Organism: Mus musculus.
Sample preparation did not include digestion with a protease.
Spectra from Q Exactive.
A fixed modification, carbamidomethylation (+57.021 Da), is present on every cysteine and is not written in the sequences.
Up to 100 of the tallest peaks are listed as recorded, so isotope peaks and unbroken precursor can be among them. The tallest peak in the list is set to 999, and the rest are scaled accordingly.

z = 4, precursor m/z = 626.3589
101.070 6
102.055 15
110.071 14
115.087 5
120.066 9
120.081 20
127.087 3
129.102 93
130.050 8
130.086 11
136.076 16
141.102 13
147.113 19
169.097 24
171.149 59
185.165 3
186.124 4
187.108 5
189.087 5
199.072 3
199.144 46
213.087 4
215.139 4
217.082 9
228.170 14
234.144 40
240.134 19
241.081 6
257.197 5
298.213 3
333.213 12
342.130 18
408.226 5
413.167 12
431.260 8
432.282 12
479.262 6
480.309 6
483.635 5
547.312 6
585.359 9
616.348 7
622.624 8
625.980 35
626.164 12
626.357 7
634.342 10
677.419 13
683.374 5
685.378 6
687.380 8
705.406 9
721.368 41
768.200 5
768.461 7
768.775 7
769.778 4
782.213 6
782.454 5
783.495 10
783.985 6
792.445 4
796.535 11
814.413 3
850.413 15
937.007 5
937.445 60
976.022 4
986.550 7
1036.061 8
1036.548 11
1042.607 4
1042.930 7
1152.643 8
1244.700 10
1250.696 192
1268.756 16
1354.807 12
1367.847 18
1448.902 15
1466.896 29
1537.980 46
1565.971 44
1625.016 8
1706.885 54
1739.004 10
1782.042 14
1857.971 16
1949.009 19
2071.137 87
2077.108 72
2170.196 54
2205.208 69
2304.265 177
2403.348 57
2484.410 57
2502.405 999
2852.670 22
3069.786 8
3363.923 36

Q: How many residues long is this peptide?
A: Its length is 23 residues.

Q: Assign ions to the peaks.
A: 102.055 = immonium E, 129.102 = y1-H2O, 130.086 = y1-NH3, 147.113 = y1, 171.149 = a2, 199.144 = b2, 234.144 = y2, 298.213 = b3, 333.213 = y3, 432.282 = y4, 547.312 = y5, 626.357 = parent++++, 634.342 = y6, 677.419 = b12++, 721.368 = y7, 783.495 = b14++, 796.535 = b7, 850.413 = y8, 937.445 = y9, 1036.061 = b19++, 1152.643 = y21++, 1448.902 = b13-H2O, 1466.896 = b13, 1537.980 = a14, 1565.971 = b14, 1706.885 = y16, 1782.042 = b16, 1949.009 = y18, 2071.137 = b19, 2077.108 = y19, 2170.196 = b20, 2205.208 = y20, 2304.265 = y21, 2403.348 = y22, 2502.405 = parent

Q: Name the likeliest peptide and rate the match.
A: VVVKKIETRDGKLVSESSDVVSK (confident)

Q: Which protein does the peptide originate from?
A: Keratin, type II cytoskeletal 8 (Krt8, P11679), residues 468 to 490.

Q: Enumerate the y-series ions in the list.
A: y1, y2, y3, y4, y5, y6, y7, y8, y9, y16, y18, y19, y20, y21 and y22.

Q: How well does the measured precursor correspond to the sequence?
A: The computed m/z is 626.3589; the error is therefore 0.0 ppm.

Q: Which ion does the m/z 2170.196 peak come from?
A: m/z 2170.196 is assigned as b20, that is, the first 20 residues (VVVKKIETRDGKLVSESSDV), charge 1+.